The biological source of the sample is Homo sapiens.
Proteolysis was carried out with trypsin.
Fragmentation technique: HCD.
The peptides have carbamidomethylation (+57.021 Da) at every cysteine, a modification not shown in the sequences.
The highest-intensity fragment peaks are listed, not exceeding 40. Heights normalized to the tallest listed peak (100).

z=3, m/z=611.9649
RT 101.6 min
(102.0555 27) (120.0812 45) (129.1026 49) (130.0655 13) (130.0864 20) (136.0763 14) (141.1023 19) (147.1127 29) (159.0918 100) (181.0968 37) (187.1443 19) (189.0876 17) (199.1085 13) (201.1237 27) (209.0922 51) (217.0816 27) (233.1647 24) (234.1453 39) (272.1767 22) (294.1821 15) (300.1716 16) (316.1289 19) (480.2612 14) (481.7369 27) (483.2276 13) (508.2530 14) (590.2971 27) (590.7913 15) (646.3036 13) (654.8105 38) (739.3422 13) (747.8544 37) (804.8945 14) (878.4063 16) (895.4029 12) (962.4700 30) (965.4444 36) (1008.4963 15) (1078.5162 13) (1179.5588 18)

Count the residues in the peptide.
Its length is 15 residues.

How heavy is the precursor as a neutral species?
By the relation M = (m/z − 1.00728) × 3, M is 1832.873 Da.

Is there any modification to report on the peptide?
No, nothing to report.

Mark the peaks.
a1 at 102.06, y1-H2O at 129.10, y1-NH3 at 130.09, y1 at 147.11, Imm-W at 159.09, internal SE-CO at 189.09, a2 at 199.11, internal LS at 201.12, b2-H2O at 209.09, internal SE at 217.08, y2 at 234.15, internal IW-CO at 272.18, internal IW at 300.17, internal WE at 316.13, y8 2+ at 483.23, b4-H2O at 508.25, y10 2+ at 590.30, y11-NH3 2+ at 646.30, y11 2+ at 654.81, y12-NH3 2+ at 739.34, y12 2+ at 747.85, y7 at 878.41, y8 at 965.44, y9 at 1078.52, y10 at 1179.56

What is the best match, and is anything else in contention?
* EPIWETLSEEKEESK 99%

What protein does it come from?
Small ribosomal subunit protein uS10m (MRPS10, P82664), residues 186 to 200.